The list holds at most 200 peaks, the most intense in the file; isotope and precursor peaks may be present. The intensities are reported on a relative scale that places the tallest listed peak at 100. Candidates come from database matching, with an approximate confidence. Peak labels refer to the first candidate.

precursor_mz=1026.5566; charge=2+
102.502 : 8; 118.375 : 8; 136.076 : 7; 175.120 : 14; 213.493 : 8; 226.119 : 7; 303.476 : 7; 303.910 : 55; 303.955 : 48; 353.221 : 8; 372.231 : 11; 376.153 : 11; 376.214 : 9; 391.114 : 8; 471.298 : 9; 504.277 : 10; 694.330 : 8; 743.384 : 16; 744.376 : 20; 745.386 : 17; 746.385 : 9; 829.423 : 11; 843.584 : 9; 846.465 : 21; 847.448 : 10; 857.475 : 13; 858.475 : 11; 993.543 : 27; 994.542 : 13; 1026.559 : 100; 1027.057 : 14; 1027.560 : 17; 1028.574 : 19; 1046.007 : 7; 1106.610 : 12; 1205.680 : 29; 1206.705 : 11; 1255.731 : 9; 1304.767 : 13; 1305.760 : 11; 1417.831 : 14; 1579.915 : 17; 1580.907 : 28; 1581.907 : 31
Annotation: 136.08 is Y immonium; 376.21 is y4; 504.28 is y6; 829.42 is b8-18; 846.47 is y10; 993.54 is y11; 994.54 is y11 M+1; 1106.61 is y12; 1205.68 is y13; 1304.77 is y14; 1305.76 is y14 M+1; 1417.83 is y15; 1580.91 is y16; 1581.91 is y16 M+1
First choice: TASPDYLVVLFGITAGATGAK, probability 90%
PTMs: none | Calculated monoisotopic mass: 2051.0939 Da | Precursor error: +2.3 ppm | Bonds covered: 9 of 20 | From protein: Epithelial splicing regulatory protein 1 (Esrp1, Q3US41) | Taxon: Mus musculus | Order taken from the database: T1-D5, G12-A15, G16-A17, T18-K21

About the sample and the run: Sample source (organism): Mus musculus. Conditions of this sample: genotype: wild type; health: healthy. The proteins had been digested by trypsin. Recorded with HCD fragmentation (instrument: Q Exactive HF-X).